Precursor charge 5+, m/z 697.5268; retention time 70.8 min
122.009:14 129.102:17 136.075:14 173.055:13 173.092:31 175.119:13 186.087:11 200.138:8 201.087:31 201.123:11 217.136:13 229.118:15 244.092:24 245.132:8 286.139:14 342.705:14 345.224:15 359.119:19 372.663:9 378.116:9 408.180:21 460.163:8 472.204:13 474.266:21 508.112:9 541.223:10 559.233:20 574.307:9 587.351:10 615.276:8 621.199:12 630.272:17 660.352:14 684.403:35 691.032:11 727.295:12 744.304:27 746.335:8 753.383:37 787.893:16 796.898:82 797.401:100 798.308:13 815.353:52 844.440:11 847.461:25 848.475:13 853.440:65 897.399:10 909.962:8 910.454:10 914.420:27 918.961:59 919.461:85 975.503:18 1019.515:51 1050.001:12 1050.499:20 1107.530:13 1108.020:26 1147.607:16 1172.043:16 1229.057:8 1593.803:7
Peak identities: 175.119 y1 +R, 345.224 y3 +AV, 474.266 y4 +E, 587.351 y5 +L, 684.403 y6 +P, 342.705 y6^2, 847.461 y7 +Y, 1019.515 y9 +GD, 1147.607 y10 +K, 574.307 y10^2, 660.352 y12^2 +TA, 753.383 y14^2 +GE, 796.898 y15^2 +S, 853.440 y16^2 +L, 918.961 y17^2 +M, 975.503 y18^2 +I, 1050.001 y19^2 +C[Methylthio], 1229.057 y23^2, 201.087 b2 +AE, 460.163 b5 +GSD, 559.233 b6 +V, 630.272 b7 +A, 815.353 b9 +NA, 914.420 b10 +V, 787.893 y15-H2O^2, 844.440 y16-H2O^2, 909.962 y17-H2O^2, 910.454 y17-NH3^2, 541.223 b6-H2O, 727.295 b8-NH3, 897.399 b10-NH3, 173.092 a2, 173.055 int. DG, 186.087 int. AN, 200.138 int. AK, 201.123 int. LS, 217.136 int. IM-CO, 229.118 int. LD, 244.092 int. DGA, 245.132 int. IM, 286.139 int. DVA, 359.119 int. DGAD, 378.116 int. DC[Methylthio]I, 136.075 Y immonium, 797.401 y15^2 iso1, 919.461 y17^2 iso1, 1050.499 y19^2 iso1
Proposed peptides:
#1 AEGSDVANAVLDGADC[Methylthio]IMLSGETAKGDYPLEAVR (99%)
Mass error: -0.8 ppm; Explained intensity: 83%; Bond coverage: 22 of 33; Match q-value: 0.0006; Protein match: Pyruvate kinase PKM (PKM, P14618); Taxon: Homo sapiens; Neutral mass: 3482.598 Da; Stretches of unproven order: A1-E2, G3-D5, N8-A9, D12-D15, G21-E22, T23-A24, G26-D27, A32-V33

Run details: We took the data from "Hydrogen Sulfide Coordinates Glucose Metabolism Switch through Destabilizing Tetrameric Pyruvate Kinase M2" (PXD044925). This one is from Homo sapiens. The proteins had been digested by trypsin. These are HCD spectra.